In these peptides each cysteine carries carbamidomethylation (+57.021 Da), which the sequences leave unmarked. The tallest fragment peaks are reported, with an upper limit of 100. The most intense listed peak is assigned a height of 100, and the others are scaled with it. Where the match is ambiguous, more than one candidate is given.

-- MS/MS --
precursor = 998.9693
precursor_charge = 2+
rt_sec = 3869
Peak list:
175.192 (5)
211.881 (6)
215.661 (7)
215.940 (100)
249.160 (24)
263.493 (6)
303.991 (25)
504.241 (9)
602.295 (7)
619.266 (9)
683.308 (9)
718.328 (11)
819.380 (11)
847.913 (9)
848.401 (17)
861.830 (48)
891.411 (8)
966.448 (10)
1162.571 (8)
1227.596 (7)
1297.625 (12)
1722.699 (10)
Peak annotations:
- 504.24: y5+
- 619.27: y6+
- 718.33: y7+
- 819.38: y8+
- 966.45: y9+
- 1297.63: y12+
- 847.91: y16++
- 891.41: y17++
- 1162.57: y11-CH4SO+
- 683.31: b7-NH3+
Possible peptides:
  TNSPQTAAM[+15.9949]LFTVDNDAGK 90%
Modifications: oxidation on M9
Calculated mass: 1995.9208 Da
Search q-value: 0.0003
From protein: Alanine--tRNA ligase (aars1, Q1LVL3)
Residues: 905-923
Species: Danio rerio

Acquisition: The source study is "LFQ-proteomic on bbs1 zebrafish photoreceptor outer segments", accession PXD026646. Sample from Danio rerio. Proteins were cut into peptides with trypsin. Fragmentation: HCD; instrument: Q Exactive HF.